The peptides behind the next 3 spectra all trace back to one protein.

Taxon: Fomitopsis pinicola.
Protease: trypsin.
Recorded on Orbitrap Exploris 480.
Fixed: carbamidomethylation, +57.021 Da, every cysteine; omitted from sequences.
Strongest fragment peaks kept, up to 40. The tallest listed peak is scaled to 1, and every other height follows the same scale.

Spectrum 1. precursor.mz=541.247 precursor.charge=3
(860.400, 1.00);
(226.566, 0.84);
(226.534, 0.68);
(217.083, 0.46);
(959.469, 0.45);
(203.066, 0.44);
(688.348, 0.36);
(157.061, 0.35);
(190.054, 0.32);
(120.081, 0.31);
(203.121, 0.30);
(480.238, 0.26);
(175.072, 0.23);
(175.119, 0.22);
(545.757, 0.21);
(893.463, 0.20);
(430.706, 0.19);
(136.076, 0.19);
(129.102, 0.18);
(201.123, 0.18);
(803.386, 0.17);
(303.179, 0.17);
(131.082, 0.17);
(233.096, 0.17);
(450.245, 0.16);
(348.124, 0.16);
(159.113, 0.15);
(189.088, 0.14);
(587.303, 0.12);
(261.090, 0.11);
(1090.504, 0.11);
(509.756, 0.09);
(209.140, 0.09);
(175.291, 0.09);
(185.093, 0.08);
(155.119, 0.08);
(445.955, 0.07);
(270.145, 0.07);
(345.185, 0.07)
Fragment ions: {"y7+": 860.400, "int. SE": 217.083, "y8+": 959.469, "b2+": 203.066, "y5+": 688.348, "F immonium": 120.081, "y8++": 480.238, "a2+": 175.072, "y1+": 175.119, "y9++": 545.757, "y7++": 430.706, "int. LS": 201.123, "y6+": 803.386, "y2+": 303.179, "int. EM-CO": 233.096, "y3+": 450.245, "int. SEM": 348.124, "int. SE-CO": 189.088, "y4+": 587.303, "int. EM": 261.090, "y9+": 1090.504}
Peptide call: SDLSEMVGDTHFQR [0.99]

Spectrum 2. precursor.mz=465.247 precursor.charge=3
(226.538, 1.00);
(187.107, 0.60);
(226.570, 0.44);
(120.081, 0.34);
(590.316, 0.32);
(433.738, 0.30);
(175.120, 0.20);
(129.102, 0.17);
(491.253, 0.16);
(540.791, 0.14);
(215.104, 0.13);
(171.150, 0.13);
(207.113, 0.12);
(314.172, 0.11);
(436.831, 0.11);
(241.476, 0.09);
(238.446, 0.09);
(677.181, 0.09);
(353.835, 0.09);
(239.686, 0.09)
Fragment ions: {"a2+": 187.107, "y9++": 590.316, "y6++": 433.738, "y1+": 175.120, "y7++": 491.253, "y8++": 540.791, "b2+": 215.104, "b3+": 314.172}
Peptide call: DVVVDIVCYRR [0.99]

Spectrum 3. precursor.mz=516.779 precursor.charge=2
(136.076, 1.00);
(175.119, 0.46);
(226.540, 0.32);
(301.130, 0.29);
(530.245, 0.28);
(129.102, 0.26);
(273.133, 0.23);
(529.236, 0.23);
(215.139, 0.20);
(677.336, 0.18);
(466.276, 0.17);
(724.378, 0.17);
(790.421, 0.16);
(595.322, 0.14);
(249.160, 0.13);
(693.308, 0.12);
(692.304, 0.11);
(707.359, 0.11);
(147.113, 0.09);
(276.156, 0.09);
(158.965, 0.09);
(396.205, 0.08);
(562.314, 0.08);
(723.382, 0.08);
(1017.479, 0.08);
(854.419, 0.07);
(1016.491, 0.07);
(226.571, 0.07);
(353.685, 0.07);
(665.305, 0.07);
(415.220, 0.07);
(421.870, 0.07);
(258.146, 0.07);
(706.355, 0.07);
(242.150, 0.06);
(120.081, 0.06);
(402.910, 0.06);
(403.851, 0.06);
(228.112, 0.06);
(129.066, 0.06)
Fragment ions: {"y1+": 175.119, "a2+": 215.139, "y5+": 677.336, "y6+": 790.421, "y4+": 562.314}
Peptide call: EIIDVCKR [0.99]
Probably mixed in: HYIDYEQEYKR/3 at m/z 515.24, with b2+ 301.130, y3+ 466.276, y4+ 595.322, b5+ 692.304, y5+ 723.382

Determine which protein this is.
2-oxoglutarate dehydrogenase, mitochondrial (FOMPIDRAFT_130544, S8FDL0, Fomitopsis schrenkii).

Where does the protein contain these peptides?
EIIDVCKR (191-198), DVVVDIVCYRR (486-496), SDLSEMVGDTHFQR (852-865).

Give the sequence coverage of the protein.
33 of the 1003 residues, or 3%.